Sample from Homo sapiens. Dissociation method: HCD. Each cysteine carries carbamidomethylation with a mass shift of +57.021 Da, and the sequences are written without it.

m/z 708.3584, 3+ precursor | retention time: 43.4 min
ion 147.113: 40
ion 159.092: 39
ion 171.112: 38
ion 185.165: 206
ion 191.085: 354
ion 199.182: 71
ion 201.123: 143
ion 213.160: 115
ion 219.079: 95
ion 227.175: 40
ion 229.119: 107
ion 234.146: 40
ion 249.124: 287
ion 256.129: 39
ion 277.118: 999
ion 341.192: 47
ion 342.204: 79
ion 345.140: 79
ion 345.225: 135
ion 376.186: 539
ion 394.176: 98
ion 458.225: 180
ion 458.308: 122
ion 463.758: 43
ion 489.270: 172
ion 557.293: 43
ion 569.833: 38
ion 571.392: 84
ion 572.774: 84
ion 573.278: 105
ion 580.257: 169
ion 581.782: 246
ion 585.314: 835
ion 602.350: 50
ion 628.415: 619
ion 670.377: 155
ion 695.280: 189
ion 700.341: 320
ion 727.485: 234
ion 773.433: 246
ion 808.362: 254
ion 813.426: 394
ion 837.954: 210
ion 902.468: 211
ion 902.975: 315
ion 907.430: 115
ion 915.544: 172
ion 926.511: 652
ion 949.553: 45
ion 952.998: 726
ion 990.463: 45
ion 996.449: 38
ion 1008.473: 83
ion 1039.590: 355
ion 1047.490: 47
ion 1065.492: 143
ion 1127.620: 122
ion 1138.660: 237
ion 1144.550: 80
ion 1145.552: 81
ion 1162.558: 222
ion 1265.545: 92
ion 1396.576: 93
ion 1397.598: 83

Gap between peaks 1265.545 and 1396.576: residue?
The match is methionine (M): gap 131.031, residue mass 131.040.

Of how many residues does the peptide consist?
The peptide has 19 residues.

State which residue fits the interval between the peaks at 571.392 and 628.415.
Measured gap 57.023 versus residue mass 57.021: a match to glycine (G).

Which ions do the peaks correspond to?
345.225 = y3+ +IGR | 458.308 = y4+ +I | 571.392 = y5+ +L | 628.415 = y6+ +G | 727.485 = y7+ +V | 915.544 = y9+ +GM | 1127.620 = y11+ +PD | 773.433 = y14++ +YRV | 837.954 = y15++ +E | 902.468 = y16++ +E | 952.998 = y17++ +T | 219.079 = b2+ +SM | 996.449 = b8+ | 1265.545 = b11+ +PDG | 1396.576 = b12+ +M | 191.085 = a2+ | 902.975 = y16++ M+1

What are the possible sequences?
SMTEEYRVPDGMVGLIIGR [almost certain]